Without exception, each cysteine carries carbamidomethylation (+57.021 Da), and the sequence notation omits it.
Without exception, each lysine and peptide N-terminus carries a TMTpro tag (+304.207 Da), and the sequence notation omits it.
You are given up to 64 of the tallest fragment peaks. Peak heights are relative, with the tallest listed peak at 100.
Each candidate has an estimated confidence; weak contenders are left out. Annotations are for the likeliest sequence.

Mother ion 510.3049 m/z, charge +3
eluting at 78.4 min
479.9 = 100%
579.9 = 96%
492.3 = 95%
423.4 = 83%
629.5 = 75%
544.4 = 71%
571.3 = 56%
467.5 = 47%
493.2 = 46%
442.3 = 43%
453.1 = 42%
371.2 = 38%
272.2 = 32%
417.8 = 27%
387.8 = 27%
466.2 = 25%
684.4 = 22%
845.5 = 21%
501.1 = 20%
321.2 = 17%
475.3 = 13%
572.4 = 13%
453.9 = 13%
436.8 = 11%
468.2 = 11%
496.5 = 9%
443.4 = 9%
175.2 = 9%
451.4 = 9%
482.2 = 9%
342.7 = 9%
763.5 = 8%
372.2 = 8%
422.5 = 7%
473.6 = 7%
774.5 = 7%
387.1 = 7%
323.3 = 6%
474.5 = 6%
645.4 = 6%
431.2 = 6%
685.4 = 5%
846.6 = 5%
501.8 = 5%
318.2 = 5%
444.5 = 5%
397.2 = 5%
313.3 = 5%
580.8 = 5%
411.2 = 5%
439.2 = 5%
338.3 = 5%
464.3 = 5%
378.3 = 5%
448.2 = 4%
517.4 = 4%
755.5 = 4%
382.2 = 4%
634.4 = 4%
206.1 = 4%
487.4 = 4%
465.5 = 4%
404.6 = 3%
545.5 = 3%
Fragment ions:
175.2  y_1
272.2  y_2
342.7  y_6(2+)
371.2  y_3
372.2  y_3 iso1
378.3  y_7(2+)
387.8  b_4(2+)
423.4  b_5(2+)
442.3  y_4
443.4  y_4 iso1
479.9  b_6(2+)
517.4  b_2
544.4  b_7(2+)
571.3  y_5
572.4  y_5 iso1
579.9  b_8(2+)
629.5  b_9(2+)
645.4  b_3
684.4  y_6
685.4  y_6 iso1
755.5  y_7
774.5  b_4
845.5  b_5
846.6  b_5 iso1
Proposed sequence: LVQEALEAVPR (prob. 99%)
Modifications: only the fixed ones
Molecular formula: C62[13C]7H118N16[15N]2O20
Cleavages seen: 9 of 10
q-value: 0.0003
Species: Homo sapiens
Measured neutral mass: 1527.893 Da
Stretches of unproven order: L1-V2

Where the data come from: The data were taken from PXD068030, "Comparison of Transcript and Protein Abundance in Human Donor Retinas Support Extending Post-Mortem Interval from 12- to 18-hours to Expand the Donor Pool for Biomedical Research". This one is from Homo sapiens. The sample: material: retina (macular punch inferior to fovea); mixed in multiplex: post-mortem interval 12 h and 18 h, 7 donors; fraction: high pH fraction 26% acetonitrile. Proteins were cut into peptides with trypsin. Fragmentation by CID; spectra measured on Orbitrap Eclipse. Expect fragment mass errors of up to 0.5 m/z.